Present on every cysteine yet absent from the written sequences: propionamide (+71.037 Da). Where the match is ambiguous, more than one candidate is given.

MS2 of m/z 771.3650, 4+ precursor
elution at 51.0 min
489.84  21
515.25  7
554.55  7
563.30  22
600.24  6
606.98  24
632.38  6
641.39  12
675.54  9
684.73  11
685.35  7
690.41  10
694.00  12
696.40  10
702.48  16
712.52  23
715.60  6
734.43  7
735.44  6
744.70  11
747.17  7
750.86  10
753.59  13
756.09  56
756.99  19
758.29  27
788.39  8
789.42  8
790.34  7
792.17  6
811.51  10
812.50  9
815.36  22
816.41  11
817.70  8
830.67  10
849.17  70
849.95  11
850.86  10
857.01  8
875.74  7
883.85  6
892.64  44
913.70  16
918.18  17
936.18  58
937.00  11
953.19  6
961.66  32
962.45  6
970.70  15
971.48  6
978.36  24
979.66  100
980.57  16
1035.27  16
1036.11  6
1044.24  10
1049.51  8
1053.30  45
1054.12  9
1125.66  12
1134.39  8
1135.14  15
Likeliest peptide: NRDVDSQYFSSSWSNENHITTVGITPK [99%]
Mods: none
Chemical formula: C133H200N38O47
Precursor mass error: -3.9 ppm
Bond coverage: 12 of 26
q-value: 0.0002
Precursor neutral mass: 3081.431 Da
Stretches of unproven order: N1-D5, S6-Q7, N15-T20, T21-V22, G23-I24, T25-K27
Annotation:
489.84  21 <b8(2+)>
515.25  7 <y5>
554.55  7 <n/a>
563.30  22 <b9(2+)>
600.24  6 <b5>
606.98  24 <b10(2+)>
632.38  6 <n/a>
641.39  12 <n/a>
675.54  9 <n/a>
684.73  11 <n/a>
685.35  7 <n/a>
690.41  10 <n/a>
694.00  12 <b12(2+)>
696.40  10 <n/a>
702.48  16 <n/a>
712.52  23 <y13(2+)>
715.60  6 <y7>
734.43  7 <n/a>
735.44  6 <n/a>
744.70  11 <n/a>
747.17  7 <n/a>
750.86  10 <n/a>
753.59  13 <n/a>
756.09  56 <y14(2+)>
756.99  19 <n/a>
758.29  27 <n/a>
788.39  8 <n/a>
789.42  8 <n/a>
790.34  7 <n/a>
792.17  6 <n/a>
811.51  10 <n/a>
812.50  9 <n/a>
815.36  22 <b7>
816.41  11 <n/a>
817.70  8 <n/a>
830.67  10 <b14(2+)>
849.17  70 <y15(2+)>
849.95  11 <n/a>
850.86  10 <n/a>
857.01  8 <b22(3+)>
875.74  7 <n/a>
883.85  6 <n/a>
892.64  44 <y16(2+)>
913.70  16 <b24(3+)>
918.18  17 <n/a>
936.18  58 <y17(2+)>
937.00  11 <n/a>
953.19  6 <n/a>
961.66  32 <n/a>
962.45  6 <n/a>
970.70  15 <n/a>
971.48  6 <n/a>
978.36  24 <b8>
979.66  100 <y18(2+)>
980.57  16 <n/a>
1035.27  16 <n/a>
1036.11  6 <n/a>
1044.24  10 <n/a>
1049.51  8 <y10-NH3>
1053.30  45 <y19(2+)>
1054.12  9 <n/a>
1125.66  12 <n/a>
1134.39  8 <n/a>
1135.14  15 <n/a>

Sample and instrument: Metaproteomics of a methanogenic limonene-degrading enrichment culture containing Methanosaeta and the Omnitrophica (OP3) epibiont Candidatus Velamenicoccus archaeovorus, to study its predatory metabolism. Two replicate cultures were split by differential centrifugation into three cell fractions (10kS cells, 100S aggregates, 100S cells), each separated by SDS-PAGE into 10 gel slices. Experimental condition: run type: fraction series; organism: Methanosaeta and Candidatus Velamenicoccus archaeovorus (enrichment culture); material: cells; medium: methanogenic medium with limonene as carbon source; extract: 10 000 S pellet (10kS cells); fraction: gel slice 04. The enzyme used for digestion was trypsin. Acquisition: CID on LTQ Orbitrap Velos. Fragment m/z values are accurate only to about 0.5.